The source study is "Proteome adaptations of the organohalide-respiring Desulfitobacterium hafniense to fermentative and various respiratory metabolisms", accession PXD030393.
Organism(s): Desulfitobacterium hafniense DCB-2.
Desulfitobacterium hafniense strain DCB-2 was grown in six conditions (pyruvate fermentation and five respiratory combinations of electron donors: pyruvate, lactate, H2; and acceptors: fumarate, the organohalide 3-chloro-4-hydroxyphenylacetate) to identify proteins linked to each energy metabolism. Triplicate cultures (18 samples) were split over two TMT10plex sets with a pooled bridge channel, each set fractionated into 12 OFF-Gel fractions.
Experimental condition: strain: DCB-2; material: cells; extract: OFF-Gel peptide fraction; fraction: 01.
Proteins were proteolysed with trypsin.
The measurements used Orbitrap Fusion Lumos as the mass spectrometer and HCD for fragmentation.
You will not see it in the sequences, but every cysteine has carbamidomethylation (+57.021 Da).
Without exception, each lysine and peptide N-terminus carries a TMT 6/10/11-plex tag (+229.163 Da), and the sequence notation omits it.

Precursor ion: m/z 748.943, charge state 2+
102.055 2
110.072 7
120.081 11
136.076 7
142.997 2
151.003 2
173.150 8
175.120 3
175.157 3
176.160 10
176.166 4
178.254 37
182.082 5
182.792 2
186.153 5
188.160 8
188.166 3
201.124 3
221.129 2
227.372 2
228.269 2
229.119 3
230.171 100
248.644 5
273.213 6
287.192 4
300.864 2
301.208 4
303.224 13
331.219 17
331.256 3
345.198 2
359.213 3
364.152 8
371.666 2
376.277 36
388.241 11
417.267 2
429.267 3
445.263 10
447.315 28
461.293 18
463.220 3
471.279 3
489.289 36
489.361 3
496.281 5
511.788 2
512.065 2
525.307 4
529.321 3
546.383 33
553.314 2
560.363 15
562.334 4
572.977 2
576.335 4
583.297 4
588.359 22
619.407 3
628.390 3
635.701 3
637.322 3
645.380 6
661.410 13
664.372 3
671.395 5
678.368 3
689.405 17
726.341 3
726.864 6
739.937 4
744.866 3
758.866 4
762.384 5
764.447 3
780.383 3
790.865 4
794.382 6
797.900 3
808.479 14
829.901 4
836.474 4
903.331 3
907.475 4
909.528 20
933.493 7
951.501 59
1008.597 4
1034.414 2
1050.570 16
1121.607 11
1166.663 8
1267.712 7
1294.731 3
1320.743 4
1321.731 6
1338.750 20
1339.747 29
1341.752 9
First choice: TGTVTFDVAK
Est. probability: 99%
Other candidates: none
Explained intensity: 61%
Protein: Large ribosomal subunit protein uL1 (rplA, B8G1V1)
Explained peaks: 120.081 -> immonium F | 201.124 -> TV internal | 230.171 -> tag ion | 303.224 -> a1 | 331.219 -> b1 | 364.152 -> TFD internal | 376.277 -> y1 | 388.241 -> b2 | 447.315 -> y2 | 461.293 -> a3 | 463.220 -> VTFD internal | 471.279 -> b3-H2O | 489.289 -> b3 | 546.383 -> y3 | 560.363 -> a4 | 588.359 -> b4 | 661.410 -> y4 | 671.395 -> b5-H2O | 689.405 -> b5 | 739.937 -> precursor-H2O 2+ | 808.479 -> y5 | 836.474 -> b6 | 909.528 -> y6 | 933.493 -> b7-H2O | 951.501 -> b7 | 1008.597 -> y7 | 1050.570 -> b8 | 1121.607 -> b9 | 1166.663 -> y9